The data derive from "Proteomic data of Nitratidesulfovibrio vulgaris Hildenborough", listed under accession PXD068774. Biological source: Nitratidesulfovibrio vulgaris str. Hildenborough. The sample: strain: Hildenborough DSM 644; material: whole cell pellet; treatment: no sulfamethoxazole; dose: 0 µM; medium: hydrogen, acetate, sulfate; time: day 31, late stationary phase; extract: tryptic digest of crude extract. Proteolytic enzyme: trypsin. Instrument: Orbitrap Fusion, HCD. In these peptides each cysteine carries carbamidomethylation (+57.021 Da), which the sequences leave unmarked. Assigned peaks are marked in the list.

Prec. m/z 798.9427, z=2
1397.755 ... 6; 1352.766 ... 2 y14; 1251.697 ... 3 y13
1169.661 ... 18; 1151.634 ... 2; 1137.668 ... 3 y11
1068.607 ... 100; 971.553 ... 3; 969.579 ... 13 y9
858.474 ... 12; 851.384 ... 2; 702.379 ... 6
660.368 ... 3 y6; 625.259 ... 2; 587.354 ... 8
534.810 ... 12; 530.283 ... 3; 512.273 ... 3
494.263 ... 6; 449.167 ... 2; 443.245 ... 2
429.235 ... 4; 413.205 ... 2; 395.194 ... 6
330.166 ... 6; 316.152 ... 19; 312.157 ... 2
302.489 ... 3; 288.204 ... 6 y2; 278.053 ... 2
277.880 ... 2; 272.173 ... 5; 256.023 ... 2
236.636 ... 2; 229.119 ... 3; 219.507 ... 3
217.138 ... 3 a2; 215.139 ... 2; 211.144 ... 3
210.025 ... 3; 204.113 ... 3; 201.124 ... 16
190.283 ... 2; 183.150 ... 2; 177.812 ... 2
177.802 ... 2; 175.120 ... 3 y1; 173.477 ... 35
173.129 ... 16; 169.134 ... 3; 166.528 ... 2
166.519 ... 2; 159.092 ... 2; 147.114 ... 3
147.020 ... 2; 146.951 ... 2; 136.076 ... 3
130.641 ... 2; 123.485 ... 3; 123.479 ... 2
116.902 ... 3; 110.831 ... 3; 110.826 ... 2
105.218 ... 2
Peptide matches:
1. LMTGGPAPLVAVSDLR	good, 90%
Modified residues: none; Monoisotopic mass: 1595.8705 Da; Mass error: +0.2 ppm; Bond coverage: 7 of 15; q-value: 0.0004; Order not fixed by the main ion series: L1-M2, P6-A7, P8-V10, A11-D14
Probably mixed in: TVDLTPLGVDVEALR/2 at m/z 799.44, with 201.124 b2, 316.152 b3, 429.235 b4, 530.283 b5, 587.354 y5, 702.379 y6, 858.474 y8, 971.553 y9, 1068.607 y10, 1169.661 y11